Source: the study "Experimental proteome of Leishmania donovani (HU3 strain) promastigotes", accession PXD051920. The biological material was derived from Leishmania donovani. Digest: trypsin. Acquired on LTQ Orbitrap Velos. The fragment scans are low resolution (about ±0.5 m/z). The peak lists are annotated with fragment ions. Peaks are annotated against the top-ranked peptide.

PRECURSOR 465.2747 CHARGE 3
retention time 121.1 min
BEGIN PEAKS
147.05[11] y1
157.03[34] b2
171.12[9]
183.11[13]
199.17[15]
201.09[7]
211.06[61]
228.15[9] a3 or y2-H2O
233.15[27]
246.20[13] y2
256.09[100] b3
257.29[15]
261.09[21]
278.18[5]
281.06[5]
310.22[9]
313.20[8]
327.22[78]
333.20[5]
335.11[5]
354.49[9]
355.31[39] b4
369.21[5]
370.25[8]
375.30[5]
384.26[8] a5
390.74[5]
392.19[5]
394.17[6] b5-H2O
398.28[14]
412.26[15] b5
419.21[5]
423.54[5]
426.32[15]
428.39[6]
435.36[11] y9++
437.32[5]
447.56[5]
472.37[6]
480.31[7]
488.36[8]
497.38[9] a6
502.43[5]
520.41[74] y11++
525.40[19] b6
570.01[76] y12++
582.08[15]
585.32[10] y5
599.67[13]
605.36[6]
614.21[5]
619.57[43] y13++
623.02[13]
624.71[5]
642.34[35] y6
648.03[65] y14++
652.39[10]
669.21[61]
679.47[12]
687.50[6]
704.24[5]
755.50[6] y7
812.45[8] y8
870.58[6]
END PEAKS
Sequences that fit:
* VGVVGLGGLGHMAVK	confident, 99%
Mods: none
Elemental formula: C62H108N18O16S
Calculated monoisotopic mass: 1392.7911 Da
Cleavages seen: 12 of 14
From protein: Alcohol dehydrogenase GroES-like domain family protein (CGC20_18380, A0A3Q8IEG7)
Organism: Leishmania donovani
Observed mass: 1392.802 Da